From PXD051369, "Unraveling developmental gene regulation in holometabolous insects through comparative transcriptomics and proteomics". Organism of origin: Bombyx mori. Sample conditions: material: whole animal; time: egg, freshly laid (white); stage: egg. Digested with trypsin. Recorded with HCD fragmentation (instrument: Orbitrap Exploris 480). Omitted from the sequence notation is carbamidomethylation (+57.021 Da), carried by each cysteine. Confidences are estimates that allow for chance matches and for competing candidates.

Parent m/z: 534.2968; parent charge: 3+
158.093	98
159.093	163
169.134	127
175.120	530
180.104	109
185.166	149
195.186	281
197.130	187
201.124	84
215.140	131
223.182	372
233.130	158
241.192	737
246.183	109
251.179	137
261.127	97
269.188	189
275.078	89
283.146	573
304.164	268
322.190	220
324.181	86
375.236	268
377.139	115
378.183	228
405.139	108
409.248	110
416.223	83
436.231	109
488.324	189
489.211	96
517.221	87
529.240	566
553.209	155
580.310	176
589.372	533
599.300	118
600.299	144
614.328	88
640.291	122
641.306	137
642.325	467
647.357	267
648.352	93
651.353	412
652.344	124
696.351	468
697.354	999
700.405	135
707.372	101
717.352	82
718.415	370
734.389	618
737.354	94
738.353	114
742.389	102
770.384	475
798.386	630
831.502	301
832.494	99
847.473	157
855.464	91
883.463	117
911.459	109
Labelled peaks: 175.12 [y1] | 375.24 [y3] | 488.32 [y4] | 589.37 [y5] | 718.42 [y6] | 831.50 [y7] | 529.24 [b4] | 642.33 [b5] | 770.38 [b6] | 883.46 [b7] | 158.09 [y1-NH3] | 700.41 [y6-H2O] | 614.33 [a5] | 742.39 [a6]
Candidate sequences: {"NREELQLETLSIR": 0.99}
Molecular formula: C67H117N21O24
Theoretical neutral mass: 1599.8580 Da
Backbone bonds with an ion: 8 of 12
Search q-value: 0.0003
Source protein: Small nuclear ribonucleoprotein Sm D1 (732940, Q1HQ16)
Residues: 49-61
Taxon: Bombyx mori
Order taken from the database: N1-E4, S11-I12